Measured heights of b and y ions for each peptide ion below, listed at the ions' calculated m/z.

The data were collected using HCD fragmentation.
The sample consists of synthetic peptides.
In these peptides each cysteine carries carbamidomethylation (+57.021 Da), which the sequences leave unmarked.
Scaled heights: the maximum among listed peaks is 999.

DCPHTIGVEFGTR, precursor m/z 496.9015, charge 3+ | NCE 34
<pre>
pico m/z 175.119, int. 526 "y1"
pico m/z 240.632, int. 98 "y4++"
pico m/z 276.065, int. 206 "b2"
pico m/z 276.167, int. 93 "y2"
pico m/z 306.116, int. 34 "b5++"
pico m/z 333.188, int. 799 "y3"
pico m/z 391.169, int. 57 "b7++"
pico m/z 480.257, int. 999 "y4"
pico m/z 510.177, int. 99 "b4"
pico m/z 558.793, int. 102 "y10++"
pico m/z 607.320, int. 94 "y11++"
pico m/z 609.299, int. 739 "y5"
pico m/z 611.224, int. 209 "b5"
pico m/z 708.367, int. 72 "y6"
pico m/z 724.308, int. 36 "b6"
pico m/z 765.389, int. 280 "y7"
pico m/z 781.330, int. 457 "b7"
pico m/z 878.473, int. 108 "y8"
pico m/z 880.398, int. 122 "b8"
pico m/z 979.521, int. 238 "y9"
pico m/z 1009.441, int. 48 "b9"
</pre>

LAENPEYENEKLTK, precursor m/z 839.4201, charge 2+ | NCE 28
<pre>
pico m/z 147.113, int. 79 "y1"
pico m/z 185.128, int. 364 "b2"
pico m/z 248.160, int. 174 "y2"
pico m/z 314.171, int. 212 "b3"
pico m/z 361.245, int. 103 "y3"
pico m/z 428.214, int. 341 "b4"
pico m/z 489.340, int. 88 "y4"
pico m/z 525.267, int. 27 "b5"
pico m/z 577.290, int. 9 "y9++"
pico m/z 618.382, int. 35 "y5"
pico m/z 625.817, int. 573 "y10++"
pico m/z 654.309, int. 57 "b6"
pico m/z 682.838, int. 446 "y11++"
pico m/z 715.844, int. 11 "b12++"
pico m/z 732.425, int. 120 "y6"
pico m/z 747.360, int. 339 "y12++"
pico m/z 782.878, int. 195 "y13++"
pico m/z 861.468, int. 193 "y7"
pico m/z 946.415, int. 32 "b8"
pico m/z 1024.531, int. 250 "y8"
pico m/z 1153.573, int. 95 "y9"
pico m/z 1189.501, int. 33 "b10"
pico m/z 1250.626, int. 999 "y10"
pico m/z 1317.596, int. 12 "b11"
pico m/z 1364.669, int. 101 "y11"
pico m/z 1430.680, int. 48 "b12"
pico m/z 1493.712, int. 45 "y12"
pico m/z 1531.728, int. 10 "b13"
</pre>

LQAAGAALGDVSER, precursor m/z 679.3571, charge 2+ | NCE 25
<pre>
pico m/z 175.119, int. 36 "y1"
pico m/z 242.150, int. 999 "b2"
pico m/z 304.162, int. 24 "y2"
pico m/z 313.187, int. 612 "b3"
pico m/z 384.224, int. 319 "b4"
pico m/z 391.194, int. 95 "y3"
pico m/z 423.719, int. 2 "y8++"
pico m/z 441.246, int. 77 "b5"
pico m/z 459.238, int. 2 "y9++"
pico m/z 487.749, int. 9 "y10++"
pico m/z 490.262, int. 99 "y4"
pico m/z 512.283, int. 161 "b6"
pico m/z 523.267, int. 11 "y11++"
pico m/z 558.786, int. 96 "y12++"
pico m/z 583.320, int. 167 "b7"
pico m/z 605.289, int. 79 "y5"
pico m/z 622.815, int. 111 "y13++"
pico m/z 662.310, int. 634 "y6"
pico m/z 696.404, int. 152 "b8"
pico m/z 753.425, int. 19 "b9"
pico m/z 775.394, int. 353 "y7"
pico m/z 846.432, int. 403 "y8"
pico m/z 868.452, int. 17 "b10"
pico m/z 917.469, int. 142 "y9"
pico m/z 967.521, int. 15 "b11"
pico m/z 974.490, int. 509 "y10"
pico m/z 1045.527, int. 328 "y11"
pico m/z 1054.553, int. 3 "b12"
pico m/z 1116.564, int. 701 "y12"
pico m/z 1183.595, int. 5 "b13"
pico m/z 1244.623, int. 4 "y13"
</pre>

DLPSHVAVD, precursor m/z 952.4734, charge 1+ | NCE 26
<pre>
pico m/z 540.278, int. 142 "y5"
pico m/z 550.262, int. 502 "b5"
pico m/z 627.310, int. 32 "y6"
pico m/z 649.330, int. 999 "b6"
pico m/z 720.367, int. 679 "b7"
pico m/z 724.362, int. 515 "y7"
pico m/z 819.436, int. 700 "b8"
pico m/z 837.446, int. 219 "y8"
</pre>

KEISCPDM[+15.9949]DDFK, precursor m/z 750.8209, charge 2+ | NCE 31
<pre>
pico m/z 147.113, int. 337 "y1"
pico m/z 258.145, int. 218 "b2"
pico m/z 294.181, int. 999 "y2"
pico m/z 371.229, int. 438 "b3"
pico m/z 409.208, int. 221 "y3"
pico m/z 442.179, int. 19 "y7++"
pico m/z 458.261, int. 141 "b4"
pico m/z 522.194, int. 45 "y8++"
pico m/z 524.235, int. 84 "y4"
pico m/z 565.710, int. 11 "y9++"
pico m/z 604.234, int. 24 "b10++"
pico m/z 618.292, int. 378 "b5"
pico m/z 671.271, int. 270 "y5"
pico m/z 786.297, int. 50 "y6"
pico m/z 830.371, int. 187 "b7"
pico m/z 883.350, int. 818 "y7"
pico m/z 977.407, int. 21 "b8"
pico m/z 1043.381, int. 271 "y8"
pico m/z 1092.434, int. 74 "b9"
pico m/z 1130.413, int. 643 "y9"
pico m/z 1207.461, int. 388 "b10"
pico m/z 1243.497, int. 412 "y10"
pico m/z 1354.529, int. 125 "b11"
pico m/z 1372.540, int. 221 "y11"
</pre>

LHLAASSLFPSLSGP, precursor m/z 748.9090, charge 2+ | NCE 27
<pre>
pico m/z 116.071, int. 351 "y1"
pico m/z 173.092, int. 419 "y2"
pico m/z 251.150, int. 69 "b2"
pico m/z 260.124, int. 242 "y3"
pico m/z 364.234, int. 57 "b3"
pico m/z 373.208, int. 60 "y4"
pico m/z 397.232, int. 5 "b8++"
pico m/z 435.271, int. 36 "b4"
pico m/z 460.240, int. 26 "y5"
pico m/z 470.766, int. 39 "b9++"
pico m/z 506.309, int. 80 "b5"
pico m/z 519.293, int. 32 "b10++"
pico m/z 557.293, int. 755 "y6"
pico m/z 562.809, int. 38 "b11++"
pico m/z 593.341, int. 64 "b6"
pico m/z 619.351, int. 22 "b12++"
pico m/z 662.867, int. 36 "b13++"
pico m/z 680.373, int. 57 "b7"
pico m/z 691.377, int. 21 "b14++"
pico m/z 704.361, int. 139 "y7"
pico m/z 793.457, int. 249 "b8"
pico m/z 817.445, int. 10 "y8"
pico m/z 904.477, int. 17 "y9"
pico m/z 940.525, int. 999 "b9"
pico m/z 991.509, int. 6 "y10"
pico m/z 1037.578, int. 22 "b10"
pico m/z 1124.610, int. 69 "b11"
pico m/z 1237.694, int. 107 "b12"
pico m/z 1324.726, int. 130 "b13"
pico m/z 1381.747, int. 58 "b14"
</pre>

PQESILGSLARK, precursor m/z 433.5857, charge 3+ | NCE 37
<pre>
pico m/z 147.113, int. 35 "y1"
pico m/z 187.629, int. 3 "y3++"
pico m/z 226.119, int. 547 "b2"
pico m/z 244.171, int. 50 "y4++"
pico m/z 287.687, int. 59 "y5++"
pico m/z 303.214, int. 37 "y2"
pico m/z 316.198, int. 45 "y6++"
pico m/z 355.161, int. 493 "b3"
pico m/z 372.740, int. 22 "y7++"
pico m/z 374.251, int. 311 "y3"
pico m/z 442.193, int. 465 "b4"
pico m/z 472.798, int. 2 "y9++"
pico m/z 487.335, int. 203 "y4"
pico m/z 555.277, int. 114 "b5"
pico m/z 574.367, int. 218 "y5"
pico m/z 631.389, int. 999 "y6"
pico m/z 668.361, int. 3 "b6"
pico m/z 725.383, int. 2 "b7"
pico m/z 744.473, int. 180 "y7"
pico m/z 857.557, int. 14 "y8"
pico m/z 944.589, int. 26 "y9"
pico m/z 1073.631, int. 3 "y10"
</pre>

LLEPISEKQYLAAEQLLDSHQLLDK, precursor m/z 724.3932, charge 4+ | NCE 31
<pre>
pico m/z 147.113, int. 188 "y1"
pico m/z 227.175, int. 999 "b2"
pico m/z 262.140, int. 179 "y2"
pico m/z 356.218, int. 200 "b3"
pico m/z 375.224, int. 120 "y3"
pico m/z 377.216, int. 16 "y6++"
pico m/z 420.732, int. 102 "y7++"
pico m/z 453.271, int. 116 "b4"
pico m/z 478.246, int. 53 "y8++"
pico m/z 488.308, int. 94 "y4"
pico m/z 534.788, int. 96 "y9++"
pico m/z 591.330, int. 130 "y10++"
pico m/z 616.366, int. 81 "y5"
pico m/z 653.387, int. 25 "b6"
pico m/z 655.359, int. 66 "y11++"
pico m/z 662.349, int. 22 "y17+++"
pico m/z 693.387, int. 53 "b12++"
pico m/z 705.048, int. 41 "y18+++"
pico m/z 719.880, int. 139 "y12++"
pico m/z 755.399, int. 197 "y13++"
pico m/z 777.073, int. 123 "y20+++"
pico m/z 782.429, int. 67 "b7"
pico m/z 790.918, int. 259 "y14++"
pico m/z 793.427, int. 26 "b14++"
pico m/z 814.767, int. 62 "y21+++"
pico m/z 840.457, int. 149 "y7"
pico m/z 847.118, int. 643 "y22+++"
pico m/z 847.460, int. 936 "y15++"
pico m/z 857.457, int. 42 "b15++"
pico m/z 890.132, int. 168 "y23+++"
pico m/z 927.827, int. 38 "y24+++"
pico m/z 928.991, int. 80 "y16++"
pico m/z 955.484, int. 275 "y8"
pico m/z 993.021, int. 47 "y17++"
pico m/z 1057.068, int. 48 "y18++"
pico m/z 1068.568, int. 291 "y9"
pico m/z 1140.099, int. 39 "b20++"
pico m/z 1165.105, int. 72 "y20++"
pico m/z 1181.652, int. 124 "y10"
pico m/z 1201.646, int. 31 "b10"
pico m/z 1309.711, int. 52 "y11"
pico m/z 1509.791, int. 32 "y13"
</pre>

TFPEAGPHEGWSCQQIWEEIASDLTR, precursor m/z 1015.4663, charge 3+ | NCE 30
<pre>
pico m/z 175.119, int. 62 "y1"
pico m/z 249.123, int. 119 "b2"
pico m/z 276.167, int. 28 "y2"
pico m/z 389.251, int. 192 "y3"
pico m/z 504.278, int. 95 "y4"
pico m/z 591.310, int. 260 "y5"
pico m/z 610.301, int. 21 "y10++"
pico m/z 662.347, int. 502 "y6"
pico m/z 775.431, int. 343 "y7"
pico m/z 792.830, int. 24 "b14++"
pico m/z 856.860, int. 118 "b15++"
pico m/z 904.473, int. 461 "y8"
pico m/z 913.402, int. 22 "b16++"
pico m/z 1033.516, int. 550 "y9"
pico m/z 1209.532, int. 61 "b11"
pico m/z 1219.595, int. 999 "y10"
pico m/z 1250.072, int. 26 "y21++"
pico m/z 1285.590, int. 25 "y22++"
pico m/z 1296.564, int. 21 "b12"
pico m/z 1332.679, int. 208 "y11"
pico m/z 1398.638, int. 184 "y24++"
pico m/z 1460.738, int. 75 "y12"
</pre>

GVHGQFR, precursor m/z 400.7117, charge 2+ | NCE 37
<pre>
pico m/z 157.097, int. 11 "b2"
pico m/z 175.119, int. 343 "y1"
pico m/z 294.156, int. 30 "b3"
pico m/z 322.187, int. 47 "y2"
pico m/z 322.667, int. 323 "y5++"
pico m/z 450.246, int. 59 "y3"
pico m/z 507.267, int. 999 "y4"
pico m/z 644.326, int. 203 "y5"
</pre>

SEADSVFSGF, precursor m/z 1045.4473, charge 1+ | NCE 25
<pre>
pico m/z 166.086, int. 30 "y1"
pico m/z 217.082, int. 160 "b2"
pico m/z 223.108, int. 103 "y2"
pico m/z 288.119, int. 189 "b3"
pico m/z 310.140, int. 171 "y3"
pico m/z 403.146, int. 566 "b4"
pico m/z 457.208, int. 639 "y4"
pico m/z 490.178, int. 445 "b5"
pico m/z 556.277, int. 183 "y5"
pico m/z 589.246, int. 999 "b6"
pico m/z 643.309, int. 106 "y6"
pico m/z 736.315, int. 543 "b7"
pico m/z 758.336, int. 44 "y7"
pico m/z 823.347, int. 322 "b8"
pico m/z 829.373, int. 104 "y8"
pico m/z 880.368, int. 139 "b9"
</pre>